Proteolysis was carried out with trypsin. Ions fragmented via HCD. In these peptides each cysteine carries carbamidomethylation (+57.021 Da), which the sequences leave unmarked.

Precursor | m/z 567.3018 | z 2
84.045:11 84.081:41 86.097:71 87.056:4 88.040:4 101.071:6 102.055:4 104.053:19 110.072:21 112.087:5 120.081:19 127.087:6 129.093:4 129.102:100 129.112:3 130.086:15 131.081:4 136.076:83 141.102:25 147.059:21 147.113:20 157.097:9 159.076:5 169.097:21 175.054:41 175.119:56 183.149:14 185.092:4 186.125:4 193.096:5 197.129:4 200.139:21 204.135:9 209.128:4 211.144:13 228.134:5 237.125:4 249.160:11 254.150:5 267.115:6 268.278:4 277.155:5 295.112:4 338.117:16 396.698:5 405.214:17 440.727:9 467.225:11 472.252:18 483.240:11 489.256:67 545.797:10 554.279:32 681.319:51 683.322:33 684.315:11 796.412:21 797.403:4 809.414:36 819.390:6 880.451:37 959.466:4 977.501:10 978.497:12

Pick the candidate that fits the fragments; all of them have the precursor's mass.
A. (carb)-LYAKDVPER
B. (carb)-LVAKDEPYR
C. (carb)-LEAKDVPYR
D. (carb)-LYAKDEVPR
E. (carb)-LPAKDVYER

E, namely (carb)-LPAKDVYER. Counting the matched b and y ions gives 5 for A, 6 for B, 6 for C, 5 for D and 11 for E.

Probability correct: 0.99
Marked peaks:
m/z 175.119: y1
m/z 467.225: y3
m/z 681.319: y5
m/z 809.414: y6
m/z 405.214: y6^2+
m/z 880.451: y7
m/z 440.727: y7^2+
m/z 977.501: y8
m/z 489.256: y8^2+
m/z 157.097: b1
m/z 254.150: b2
m/z 396.698: y6-17^2+
m/z 129.102: a1
m/z 141.102: int. PA-28
m/z 169.097: int. PA
m/z 200.139: int. AK
m/z 84.045: imm(E-18)
m/z 84.081: imm(K-17)
m/z 86.097: imm(L/I)
m/z 88.040: imm(D)
m/z 102.055: imm(E)
m/z 112.087: imm(R-17)
m/z 129.112: imm(R)
m/z 136.076: imm(Y)
m/z 978.497: y8 isotope